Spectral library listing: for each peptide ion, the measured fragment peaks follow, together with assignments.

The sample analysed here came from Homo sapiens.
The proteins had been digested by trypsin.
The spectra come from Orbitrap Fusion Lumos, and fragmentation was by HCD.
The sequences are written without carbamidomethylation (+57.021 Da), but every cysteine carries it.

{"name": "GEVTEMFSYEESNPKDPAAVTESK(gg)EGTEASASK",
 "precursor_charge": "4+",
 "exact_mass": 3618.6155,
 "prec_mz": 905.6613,
 "Mz": [159.076,159.848,178.215,187.071,189.270,200.490,201.123,231.097,234.144,286.141,287.996,312.157,330.165,369.176,387.187,392.213,471.202,498.218,604.794,605.293,750.360,860.396,879.406,888.933,889.436,913.756,914.104,942.768,991.794,1035.481,1059.009,1059.516,1060.031,1078.830,1112.195,1112.510,1121.533,1160.065,1208.580,1224.591,1289.107,1337.623,1370.143,1370.624,1413.583,1414.157,1438.663],
 "relInt": [12.90,5.99,100.00,39.01,6.49,8.60,14.49,13.90,9.62,18.97,7.86,7.64,9.19,11.46,21.20,12.96,8.69,10.49,9.56,10.19,33.20,11.21,37.84,16.24,25.12,14.54,12.77,21.47,31.40,26.66,16.41,23.71,13.61,15.58,12.10,27.71,13.38,13.18,21.24,13.61,13.15,16.49,10.94,12.72,11.15,12.48,35.57],
 "ion": ["a2","","","b2","","","internal VT","internal TE","y2","b3","","internal EVT-18","internal EVT","b4-18","b4","y4","","b5-18","y11^2+","y11^2+ isotope","y8","","y9","y17^2+","y17^2+ isotope","y25^3+","","y26^3+","y27^3+","y28^3+","y20^2+","y20^2+ isotope","","","","","y10","","y11","","","y12","y25^2+","","","","y13"]}
Estimated probability: 0.99

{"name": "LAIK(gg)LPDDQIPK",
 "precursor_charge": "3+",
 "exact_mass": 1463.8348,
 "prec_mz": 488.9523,
 "Mz": [129.102,130.085,136.075,137.505,139.099,141.101,146.741,147.112,157.133,178.207,178.226,183.148,185.128,199.180,213.086,226.155,235.118,236.097,243.144,244.165,256.201,271.140,283.135,304.714,311.208,328.113,328.234,356.025,356.229,357.180,366.214,371.208,384.225,400.984,406.712,418.998,427.271,441.318,456.174,461.229,469.318,478.227,540.352,541.263,569.257,576.278,600.336,612.374,653.429,682.342,715.363,718.358,731.405,812.416,907.460,925.499,1073.629],
 "relInt": [24.45,9.31,7.65,4.62,4.45,6.77,4.39,14.12,40.67,28.15,32.01,6.32,40.38,22.06,7.50,8.41,6.71,5.53,7.09,62.45,6.16,21.86,5.10,8.72,9.08,8.59,14.23,6.18,39.87,6.02,5.69,5.73,15.78,16.48,36.84,10.18,9.67,9.03,32.32,7.23,7.34,6.67,15.70,12.52,37.62,7.14,12.78,7.21,11.36,8.71,17.63,8.87,19.04,100.00,6.43,36.60,5.91],
 "ion": ["y1-18","y1-17","","","","","","y1","a2","","","","b2","","internal PD","y2-18","","","","y2","","","","","","internal PDD","internal IK(gg)-28","","internal IK(gg)","internal DQI","","","","","y7^2+","","","","internal PDDQ","","","","b4","","internal PDDQI","","y5","","b5","","y6","","","y7","","y8",""]}
Estimated probability: 0.99